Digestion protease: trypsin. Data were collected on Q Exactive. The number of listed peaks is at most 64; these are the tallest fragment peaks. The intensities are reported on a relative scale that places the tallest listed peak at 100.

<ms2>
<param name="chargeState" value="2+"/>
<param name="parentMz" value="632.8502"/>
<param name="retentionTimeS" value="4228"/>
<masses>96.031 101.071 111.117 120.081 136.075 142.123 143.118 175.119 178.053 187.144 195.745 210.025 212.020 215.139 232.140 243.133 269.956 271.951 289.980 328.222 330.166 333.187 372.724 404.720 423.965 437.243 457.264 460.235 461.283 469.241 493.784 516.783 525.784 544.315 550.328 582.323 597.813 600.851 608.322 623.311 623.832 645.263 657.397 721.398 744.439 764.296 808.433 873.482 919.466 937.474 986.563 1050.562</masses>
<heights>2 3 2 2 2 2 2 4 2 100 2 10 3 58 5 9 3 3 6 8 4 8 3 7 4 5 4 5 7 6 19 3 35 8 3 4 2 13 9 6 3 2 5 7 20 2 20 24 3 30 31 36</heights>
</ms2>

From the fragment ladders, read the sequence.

The neutral mass of the precursor (m/z 632.8502, 2+) is 1263.686 Da.

y series | from C-terminus | start H2O + H+ (19.018):
y1 175.119: +156.101 = R
y2 232.140: +57.021 = G
y3 333.187: +101.047 = T
y4 461.283: +128.096 = K
y5 608.322: +147.039 = M(+15.99)
y6 721.398: +113.076 = L/I
y7 808.433: +87.035 = S
y8 937.474: +129.041 = E
y9 1050.562: +113.088 = L/I
Difference between MH+ and the last y ion: 214.13 = possibly L/I + T

The b ladder begins at 1.007 (a proton) and is read from the N-terminus:
b2 215.139: +214.132 = possibly L/I + T
b3 328.222: +113.083 = L/I
b4 457.264: +129.042 = E

These steps get as far as <gap 214.132>LESLM[Oxidation]KTGR, leaving the gaps open. Each L may be isoleucine.

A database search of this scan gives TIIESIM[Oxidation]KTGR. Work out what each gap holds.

TI accounts for the 214.132 gap (calc. 214.132).
Whole peptide: calculated 1263.686 Da, measured 1263.686.

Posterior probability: 0.99
Fragment ions: a2 at 187.144, b2 at 215.139, y9 at 1050.562, y9 2+ at 525.784, y9-CH4SO at 986.563, y8 at 937.474, y8-CH4SO at 873.482, y7 at 808.433, y7-CH4SO at 744.439, y9-CH4SO 2+ at 493.784, parent-CH4SO 2+ at 600.851, int IE at 243.133, y5 at 608.322, y3 at 333.187, b3 at 328.222, y4 at 461.283, y6 at 721.398, y7 2+ at 404.720, y8 2+ at 469.241, y8-CH4SO 2+ at 437.243, y2 at 232.140, y8-H2O 2+ at 460.235, y10 2+ at 582.323, b4 at 457.264, y1 at 175.119, int IES at 330.166, y9-H2O 2+ at 516.783, y7-CH4SO 2+ at 372.724, y10-CH4SO 2+ at 550.328, y8-H2O at 919.466